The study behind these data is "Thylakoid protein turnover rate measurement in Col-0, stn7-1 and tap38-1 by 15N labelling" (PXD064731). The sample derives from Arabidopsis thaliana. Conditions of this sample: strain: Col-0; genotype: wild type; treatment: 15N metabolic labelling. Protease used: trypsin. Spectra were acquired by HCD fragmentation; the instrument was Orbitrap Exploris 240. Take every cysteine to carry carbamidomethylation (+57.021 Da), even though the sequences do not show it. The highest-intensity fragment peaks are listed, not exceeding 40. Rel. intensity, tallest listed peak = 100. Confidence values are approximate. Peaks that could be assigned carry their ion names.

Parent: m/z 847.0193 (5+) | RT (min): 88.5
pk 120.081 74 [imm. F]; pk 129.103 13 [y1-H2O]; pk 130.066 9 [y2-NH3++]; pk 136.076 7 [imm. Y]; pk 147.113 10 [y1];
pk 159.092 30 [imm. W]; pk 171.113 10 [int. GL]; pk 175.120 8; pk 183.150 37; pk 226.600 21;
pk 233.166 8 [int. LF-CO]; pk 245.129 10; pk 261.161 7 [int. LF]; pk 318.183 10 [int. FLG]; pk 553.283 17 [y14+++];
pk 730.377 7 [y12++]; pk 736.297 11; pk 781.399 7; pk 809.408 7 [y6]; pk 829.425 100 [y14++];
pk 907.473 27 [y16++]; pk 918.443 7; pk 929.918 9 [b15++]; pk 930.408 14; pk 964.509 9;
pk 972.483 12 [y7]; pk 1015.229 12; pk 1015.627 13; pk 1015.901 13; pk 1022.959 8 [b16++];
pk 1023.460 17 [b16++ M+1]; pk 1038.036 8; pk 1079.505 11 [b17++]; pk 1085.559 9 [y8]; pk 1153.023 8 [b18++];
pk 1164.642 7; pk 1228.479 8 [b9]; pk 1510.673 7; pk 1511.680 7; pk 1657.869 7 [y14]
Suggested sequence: MFFEEHEDYKFNGLAWLFLGVPTSSSLLYKEEFEK
Estimated confidence: 0.90
Cleavages seen: 12 of 34
Observed mass: 4230.060 Da
Residues the ladder does not order: M1-Y9, K10-A15, G20-V21, P22-T23, S24-L27, K30-E34